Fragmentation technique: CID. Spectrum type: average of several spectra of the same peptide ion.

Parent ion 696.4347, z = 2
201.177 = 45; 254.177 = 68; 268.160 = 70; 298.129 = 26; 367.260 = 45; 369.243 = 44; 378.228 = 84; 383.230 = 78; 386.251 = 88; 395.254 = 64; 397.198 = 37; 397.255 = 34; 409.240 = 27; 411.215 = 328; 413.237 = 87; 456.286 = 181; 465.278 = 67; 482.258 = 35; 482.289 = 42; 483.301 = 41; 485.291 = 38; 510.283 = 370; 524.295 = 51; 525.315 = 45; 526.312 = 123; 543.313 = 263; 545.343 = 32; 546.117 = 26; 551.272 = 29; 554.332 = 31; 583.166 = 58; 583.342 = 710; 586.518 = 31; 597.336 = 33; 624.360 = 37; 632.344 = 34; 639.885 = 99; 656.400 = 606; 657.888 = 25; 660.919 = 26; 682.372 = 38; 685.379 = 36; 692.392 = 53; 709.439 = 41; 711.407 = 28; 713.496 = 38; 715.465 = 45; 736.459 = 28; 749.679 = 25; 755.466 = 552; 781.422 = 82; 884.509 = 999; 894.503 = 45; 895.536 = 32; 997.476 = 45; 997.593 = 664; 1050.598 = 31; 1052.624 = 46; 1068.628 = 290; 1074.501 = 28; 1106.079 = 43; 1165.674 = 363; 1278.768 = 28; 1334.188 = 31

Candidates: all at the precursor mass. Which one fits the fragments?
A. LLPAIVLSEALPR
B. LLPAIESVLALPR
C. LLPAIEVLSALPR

C - LLPAIEVLSALPR. Matched ions (b and y): 9 for A, 11 for B and 13 for C.

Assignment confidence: 99%
Assignments: 456.286 y4+, 543.313 y5+, 656.400 y6+, 755.466 y7+, 884.509 y8+, 997.593 y9+, 1068.628 y10+, 1165.674 y11+, 583.342 y11++, 1278.768 y12+, 639.885 y12++, 395.254 b4+, 736.459 b7+, 525.315 y5-H2O+, 367.260 a4+, 411.215 internal PAIE, 413.237 internal AIEV, 510.283 internal PAIEV